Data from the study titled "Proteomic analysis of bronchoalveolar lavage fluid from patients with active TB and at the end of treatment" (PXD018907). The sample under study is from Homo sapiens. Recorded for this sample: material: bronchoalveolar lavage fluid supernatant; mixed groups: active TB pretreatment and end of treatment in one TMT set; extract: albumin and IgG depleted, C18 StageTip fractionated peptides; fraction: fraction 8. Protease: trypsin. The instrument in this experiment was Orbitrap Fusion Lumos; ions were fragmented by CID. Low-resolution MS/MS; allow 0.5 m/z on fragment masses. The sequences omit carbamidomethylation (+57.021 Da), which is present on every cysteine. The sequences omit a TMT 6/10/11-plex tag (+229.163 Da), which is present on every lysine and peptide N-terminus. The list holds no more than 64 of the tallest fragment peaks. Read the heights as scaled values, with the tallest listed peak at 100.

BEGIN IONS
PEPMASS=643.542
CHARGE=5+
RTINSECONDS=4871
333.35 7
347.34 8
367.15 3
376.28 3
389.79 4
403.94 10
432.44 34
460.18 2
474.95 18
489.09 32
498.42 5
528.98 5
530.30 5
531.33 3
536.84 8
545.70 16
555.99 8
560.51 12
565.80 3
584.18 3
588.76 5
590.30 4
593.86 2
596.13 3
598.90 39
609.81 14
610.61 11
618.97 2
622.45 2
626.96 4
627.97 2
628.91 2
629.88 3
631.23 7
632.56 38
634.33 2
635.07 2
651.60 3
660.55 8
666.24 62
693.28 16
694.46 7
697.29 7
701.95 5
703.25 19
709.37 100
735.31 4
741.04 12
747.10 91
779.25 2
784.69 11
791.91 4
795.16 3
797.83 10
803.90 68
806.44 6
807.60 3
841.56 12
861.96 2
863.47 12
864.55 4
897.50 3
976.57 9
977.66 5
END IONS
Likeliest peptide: HYYIGIIETTWDYASDHGEKK
Match confidence: 99%
Molecular formula: C140[13C]12H224N31[15N]3O42 | Matched intensity: 76% | Source protein: Ceruloplasmin (CP, P00450) | Residues: 23-43
Ion assignments:
347.34: b3++
367.15: b1
376.28: y1
403.94: b4++
432.44: b5++
489.09: b6++
530.30: b2
536.84: y10+++
545.70: b7++
598.90: y11+++
609.81: b8++
632.56: y12+++
666.24: y13+++
693.28: b3
694.46: b3 M+1
709.37: y14+++
747.10: y15+++ or y9++
784.69: y16+++ or b18+++
803.90: b11++
806.44: b4
807.60: b4 M+1
841.56: y18+++
863.47: b5
864.55: b5 M+1
897.50: y11++
976.57: b6
977.66: b6 M+1